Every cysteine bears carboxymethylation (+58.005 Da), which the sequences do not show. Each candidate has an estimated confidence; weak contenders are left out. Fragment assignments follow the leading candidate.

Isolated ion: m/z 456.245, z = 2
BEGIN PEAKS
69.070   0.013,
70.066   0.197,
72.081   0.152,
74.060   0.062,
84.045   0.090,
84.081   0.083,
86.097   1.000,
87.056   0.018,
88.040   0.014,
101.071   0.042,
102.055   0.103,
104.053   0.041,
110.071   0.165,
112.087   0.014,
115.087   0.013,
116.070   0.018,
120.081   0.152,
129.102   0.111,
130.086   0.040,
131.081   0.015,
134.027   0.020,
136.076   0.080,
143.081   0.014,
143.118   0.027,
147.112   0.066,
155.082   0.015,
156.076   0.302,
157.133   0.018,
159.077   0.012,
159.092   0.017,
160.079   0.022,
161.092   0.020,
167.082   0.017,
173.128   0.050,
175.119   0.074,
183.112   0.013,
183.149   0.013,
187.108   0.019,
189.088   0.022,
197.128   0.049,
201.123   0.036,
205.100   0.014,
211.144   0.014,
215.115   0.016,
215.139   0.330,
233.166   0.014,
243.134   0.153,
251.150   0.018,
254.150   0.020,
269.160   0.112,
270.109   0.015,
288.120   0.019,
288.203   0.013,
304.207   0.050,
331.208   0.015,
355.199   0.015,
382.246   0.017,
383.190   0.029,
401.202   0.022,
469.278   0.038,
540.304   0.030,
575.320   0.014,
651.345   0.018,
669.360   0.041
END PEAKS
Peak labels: y1 (156.076); y2 (269.160); y3 (382.246); y4 (469.278); y5 (540.304); y6 (669.360); b2 (243.134); y2-H2O (251.150); y6-H2O (651.345); a2 (215.139); internal AS-CO (131.081); internal AS (159.077); internal SL-CO (173.128); internal SL-H2O (183.112); internal SL (201.123); internal EAS-H2O (270.109); internal EAS (288.120); internal EASL (401.202); imm E-H2O (84.045); imm L/I (86.097); imm E (102.055); imm H (110.071)
First choice: LEEASLLH
Certainty: near certain
Formula: C40H66N10O14 | Theoretical neutral mass: 910.4760 Da | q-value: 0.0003 | Peptide ends: one end was not made by the enzyme

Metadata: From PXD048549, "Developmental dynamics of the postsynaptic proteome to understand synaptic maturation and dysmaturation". The study's record names Callithrix jacchus and Mus musculus. Experimental condition: health: normal; time: adult; extract: postsynaptic density fraction. Enzymatic digestion was performed using trypsin. Recorded with HCD fragmentation (instrument: Q Exactive HF-X).